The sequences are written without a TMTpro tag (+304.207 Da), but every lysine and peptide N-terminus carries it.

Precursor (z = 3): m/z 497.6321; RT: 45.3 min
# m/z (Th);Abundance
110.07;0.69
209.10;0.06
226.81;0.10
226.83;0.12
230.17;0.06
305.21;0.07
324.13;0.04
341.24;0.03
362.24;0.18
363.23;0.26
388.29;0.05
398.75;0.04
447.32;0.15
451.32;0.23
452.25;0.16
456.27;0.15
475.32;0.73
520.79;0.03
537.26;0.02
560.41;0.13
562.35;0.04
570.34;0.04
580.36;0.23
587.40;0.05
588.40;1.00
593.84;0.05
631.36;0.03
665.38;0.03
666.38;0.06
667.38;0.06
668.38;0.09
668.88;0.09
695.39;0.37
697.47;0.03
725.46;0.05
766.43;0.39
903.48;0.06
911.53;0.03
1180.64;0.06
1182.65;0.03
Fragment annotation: [(588.40, "b3"), (475.32, "b2"), (110.07, "immonium H"), (766.43, "y4"), (695.39, "y3"), (363.23, "b4(2+)"), (580.36, "y2"), (451.32, "y1"), (362.24, "b1"), (452.25, "y5(2+)"), (456.27, "b6(2+)"), (447.32, "a2"), (560.41, "a3"), (305.21, "cleaved tag"), (903.48, "y5"), (209.10, "int HA"), (725.46, "b4"), (398.75, "b5(2+)"), (324.13, "int HAD"), (562.35, "y2-18"), (520.79, "b7(2+)"), (911.53, "b6"), (697.47, "a4")]
Top hit: GIIHADEK
Confidence in the match: 0.99
Also possible: -
Chemical formula: C54[13C]14H113N13[15N]4O19; Monoisotopic mass: 1489.8750 Da; Error: -0.3 ppm; Intensity explained: 84%; Bond coverage: 7 of 7; Neutral mass: 1489.874 Da

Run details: Proteins were proteolysed with trypsin. Acquisition was done on Orbitrap Fusion Lumos.